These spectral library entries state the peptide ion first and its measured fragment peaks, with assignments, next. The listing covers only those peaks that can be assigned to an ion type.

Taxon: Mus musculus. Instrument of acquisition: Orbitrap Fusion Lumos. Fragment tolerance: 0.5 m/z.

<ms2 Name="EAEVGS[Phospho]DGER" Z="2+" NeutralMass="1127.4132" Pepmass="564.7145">
<mz_array>173.12 175.11 183.08 201.06 301.80 312.08 330.09 361.22 515.61 555.13 602.35 603.27 701.30 702.30 830.39</mz_array>
<intensity_array>347 302 335 279 214 153 130 247 117 92 999 300 368 142 152</intensity_array>
<ann>"a2+" "y1+" "b2-H2O+" "b2+" "y6-H3PO4++" "b3-H2O+" "b3+" "y3+" "parent-H3PO4++" "b6-H3PO4+" "y6-H3PO4+" "y6-H3PO4+ isotope" "y7-H3PO4+" "y7-H3PO4+ isotope" "y8-H3PO4+"</ann>
</ms2>
Estimated probability: 0.99

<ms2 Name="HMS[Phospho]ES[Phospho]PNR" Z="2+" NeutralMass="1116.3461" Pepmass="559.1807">
<mz_array>175.17 269.09 272.16 338.17 386.18 387.21 455.22 510.16 536.25 584.35</mz_array>
<intensity_array>688 999 257 243 583 219 225 450 261 319</intensity_array>
<ann>"y1+" "b2+" "y2-NH3+" "b3-H3PO4+" "y3+" "y3+ isotope" "y4-H3PO4+" "parent-H3PO4++" "y4-NH3+" "y5-H3PO4+"</ann>
</ms2>
Estimated probability: 0.99

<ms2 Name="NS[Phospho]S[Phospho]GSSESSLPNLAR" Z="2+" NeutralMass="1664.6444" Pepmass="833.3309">
<mz_array>175.12 246.20 351.17 473.30 553.34 570.41 571.36 683.45 684.42 770.50 771.52 857.53 858.59 968.57 986.54 987.65 1073.60 1074.61 1160.69 1217.65</mz_array>
<intensity_array>205 120 62 73 136 999 247 212 60 263 79 530 155 61 210 68 278 104 102 158</intensity_array>
<ann>"y1+" "y2+" "b3-H3PO4+" "y4+" "y5-NH3+" "y5+" "y5+ isotope" "y6+" "y6+ isotope" "y7+" "y7+ isotope" "y8+" "y8+ isotope" "y9-H2O+" "y9+" "y9+ isotope" "y10+" "y10+ isotope" "y11+" "y12+"</ann>
</ms2>
Estimated probability: 0.95